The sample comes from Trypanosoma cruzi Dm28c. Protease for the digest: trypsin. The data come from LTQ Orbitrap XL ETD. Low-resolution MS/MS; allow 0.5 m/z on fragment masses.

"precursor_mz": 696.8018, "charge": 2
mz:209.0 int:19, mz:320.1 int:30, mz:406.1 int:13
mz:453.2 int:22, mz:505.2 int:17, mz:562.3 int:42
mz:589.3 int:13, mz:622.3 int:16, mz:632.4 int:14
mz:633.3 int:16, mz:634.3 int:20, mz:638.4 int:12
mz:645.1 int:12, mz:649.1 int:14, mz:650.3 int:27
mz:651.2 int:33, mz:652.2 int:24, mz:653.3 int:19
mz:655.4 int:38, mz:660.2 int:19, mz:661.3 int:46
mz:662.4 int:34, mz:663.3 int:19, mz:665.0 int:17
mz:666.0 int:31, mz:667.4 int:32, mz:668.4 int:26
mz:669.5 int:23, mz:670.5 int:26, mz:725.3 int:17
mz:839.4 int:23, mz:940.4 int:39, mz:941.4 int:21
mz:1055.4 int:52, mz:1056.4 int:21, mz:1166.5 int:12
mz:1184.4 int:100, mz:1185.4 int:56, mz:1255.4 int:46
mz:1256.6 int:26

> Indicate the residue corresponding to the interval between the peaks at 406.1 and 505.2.
The interval measures 99.1 and matches valine (V), residue mass 99.1.

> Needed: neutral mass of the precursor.
Result 1391.589 Da; calc: (m/z − 1.00728) × 2.

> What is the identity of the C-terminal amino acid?
Arginine, R.

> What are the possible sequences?
1. HAEDTNYGVAC(cam)R, confident, 99%

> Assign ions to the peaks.
1184.4 → y10
1185.4 → y10 isotope
1055.4 → y9
1255.4 → y11
562.3 → y5
940.4 → y8
651.2 → b6-NH3
320.1 → b3-H2O
650.3 → b6-H2O
1256.6 → y11 isotope
839.4 → y7
453.2 → b4
1056.4 → y9 isotope
941.4 → y8 isotope
209.0 → b2
505.2 → y4
725.3 → y6
406.1 → y3
1166.5 → y10-H2O

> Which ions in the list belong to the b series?
b2 and b4.

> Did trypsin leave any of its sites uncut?
No missed sites.

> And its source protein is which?
Transmembrane protein, conserved (TCDM_00956, V5BVE6), residues 739 to 750.